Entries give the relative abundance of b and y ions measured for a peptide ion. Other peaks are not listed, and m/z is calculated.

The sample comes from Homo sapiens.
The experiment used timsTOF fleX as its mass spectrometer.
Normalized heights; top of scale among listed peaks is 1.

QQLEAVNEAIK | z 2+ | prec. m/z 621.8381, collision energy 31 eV
(331.234,1.00) y3
(370.208,0.72) b3
(460.277,0.59) y4
(574.320,0.30) y5
(673.388,0.57) y6
(744.425,0.58) y7
(783.400,0.10) b7
(873.468,0.98) y8
(983.479,0.34) b9
(986.552,0.68) y9
(1096.563,0.88) b10

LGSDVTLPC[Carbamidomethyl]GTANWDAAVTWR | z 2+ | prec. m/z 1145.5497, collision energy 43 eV
(373.172,1.00) b4
(561.314,0.70) y4
(686.372,0.32) b7
(1347.644,0.39) y12
(1587.711,0.40) b15
(1604.727,0.12) y14

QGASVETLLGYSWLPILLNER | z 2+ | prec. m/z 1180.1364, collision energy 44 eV
(418.204,0.57) y3
(443.225,0.39) b5
(531.289,0.67) y4
(572.267,0.39) b6
(644.373,0.61) y5
(673.315,0.44) b7
(786.399,0.45) b8
(854.509,0.95) y7
(899.483,0.51) b9
(967.594,0.61) y8
(1119.568,1.00) b11
(1153.673,0.34) y9
(1206.600,0.57) b12
(1240.705,0.48) y10
(1392.679,0.39) b13
(1460.790,0.43) y12
(1505.763,0.28) b14

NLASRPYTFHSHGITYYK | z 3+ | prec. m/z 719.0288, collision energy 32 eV
(310.176,1.00) y2
(441.229,0.48) y7(2+)
(473.239,0.08) y3
(484.745,0.50) y8(2+)
(574.287,0.36) y4
(594.301,0.93) b10(2+)
(637.817,0.56) b11(2+)
(687.371,0.42) y5
(706.347,0.79) b12(2+)
(744.393,0.57) y6
(791.400,0.39) b14(2+)
(841.924,0.48) b15(2+)
(881.452,0.15) y7
(903.468,0.44) b8
(964.476,0.52) y16(2+)
(968.484,0.44) y8
(1004.987,0.38) b17(2+)
(1021.018,0.66) y17(2+)
(1050.537,0.32) b9

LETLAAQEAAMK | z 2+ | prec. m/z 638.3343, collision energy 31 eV
(344.182,0.20) b3
(528.303,0.25) b5
(599.340,0.16) b6
(677.329,1.00) y6
(748.366,0.75) y7
(932.487,0.23) y9
(1033.535,0.30) y10

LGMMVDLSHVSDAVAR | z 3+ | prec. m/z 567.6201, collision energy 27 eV
(302.153,0.42) b3
(416.262,0.26) y4
(433.194,0.29) b4
(471.244,0.24) y9(2+)
(527.786,0.30) y10(2+)
(531.289,0.20) y5
(532.262,0.23) b5
(585.299,0.27) y11(2+)
(585.786,0.46) b11(2+)
(618.321,0.44) y6
(634.833,1.00) y12(2+)
(643.299,0.30) b12(2+)
(647.289,0.24) b6
(700.354,0.46) y13(2+)
(717.389,0.24) y7
(765.874,0.44) y14(2+)
(794.385,0.50) y15(2+)
(854.448,0.45) y8
(941.480,0.26) y9
(984.464,0.18) b9
(1169.591,0.16) y11

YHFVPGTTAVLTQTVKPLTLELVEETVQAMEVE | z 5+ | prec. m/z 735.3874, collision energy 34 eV
(247.129,0.37) y2
(301.130,0.55) b2
(448.198,0.48) b3
(487.740,0.41) b9(2+)
(507.212,0.38) y4
(537.274,0.42) b10(2+)
(547.266,0.39) b4
(593.816,0.18) b11(2+)
(644.340,0.33) b12(2+)
(701.341,0.26) b6
(706.308,0.33) y6
(708.370,1.00) b13(2+)
(758.893,0.34) b14(2+)
(802.388,0.42) b7
(805.376,0.06) y7
(808.428,0.54) b15(2+)
(872.475,0.31) b16(2+)
(903.436,0.48) b8
(906.424,0.23) y8
(974.473,0.24) b9
(1028.067,0.27) b19(2+)
(1073.542,0.27) b10
(1149.131,0.37) b21(2+)
(1164.509,0.17) y10
(1205.673,0.23) b22(2+)
(1287.673,0.16) b12

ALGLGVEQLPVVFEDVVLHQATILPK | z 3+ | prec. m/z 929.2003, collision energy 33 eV
(242.150,0.94) b3
(470.334,0.48) y4
(511.324,0.37) b6
(640.366,0.56) b7
(768.425,0.75) b8
(805.451,0.76) y14(2+)
(881.509,0.63) b9
(1073.617,0.57) y19(2+)
(1138.138,0.81) y20(2+)
(1187.673,0.66) y21(2+)
(1216.183,1.00) y22(2+)

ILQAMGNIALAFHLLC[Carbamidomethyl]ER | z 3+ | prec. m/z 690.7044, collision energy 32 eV
(227.175,0.23) b2
(355.234,0.51) b3
(426.271,0.25) b4
(523.266,0.41) y8(2+)
(557.312,0.52) b5
(577.276,0.62) y4
(579.808,0.57) y9(2+)
(615.327,0.56) y10(2+)
(671.869,0.37) y11(2+)
(690.360,0.71) y5
(728.890,0.41) y12(2+)
(757.401,1.00) y13(2+)
(822.921,0.65) y14(2+)
(827.419,0.46) y6
(841.460,0.44) b8
(858.440,0.34) y15(2+)
(922.469,0.56) y16(2+)
(974.488,0.06) y7
(979.011,0.33) y17(2+)
(1045.525,0.49) y8
(1158.609,0.35) y9
(1229.646,0.17) y10
(1243.687,0.35) b12